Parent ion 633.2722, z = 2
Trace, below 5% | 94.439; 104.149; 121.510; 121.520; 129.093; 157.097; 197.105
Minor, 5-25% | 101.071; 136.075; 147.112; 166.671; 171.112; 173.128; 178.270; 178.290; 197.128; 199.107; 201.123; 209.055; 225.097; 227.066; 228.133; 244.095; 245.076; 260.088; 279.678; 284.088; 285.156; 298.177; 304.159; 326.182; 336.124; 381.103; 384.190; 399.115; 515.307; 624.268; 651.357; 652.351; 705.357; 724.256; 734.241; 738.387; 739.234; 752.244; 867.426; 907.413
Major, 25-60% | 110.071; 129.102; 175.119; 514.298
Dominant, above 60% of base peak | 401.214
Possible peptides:
1) EN[Ammonia-loss]GDESHLPER (75%)
Peak annotations: immonium H 110.071; y1 175.119; internal-SH-CO 197.105; b2-H2O 209.055; internal-SH 225.097; b2 227.066; internal-DE 245.076; b3 284.088; y2 304.159; y5 2+ 326.182; b4-H2O 381.103; y3-NH3 384.190; b4 399.115; y3 401.214; y4 514.298; precursor-H2O 2+ 624.268; y5 651.357; a7 724.256; b7-H2O 734.241; y6 738.387; b7 752.244; y7 867.426

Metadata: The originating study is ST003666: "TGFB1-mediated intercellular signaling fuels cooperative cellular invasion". The sample was prepared from Homo sapiens. Conditions of this sample: material: conditioned medium; strain: leader subpopulation. The digest was prepared with trypsin. MS/MS on Thermo Orbitrap Fusion Lumos Tribrid, fragmentation by HCD.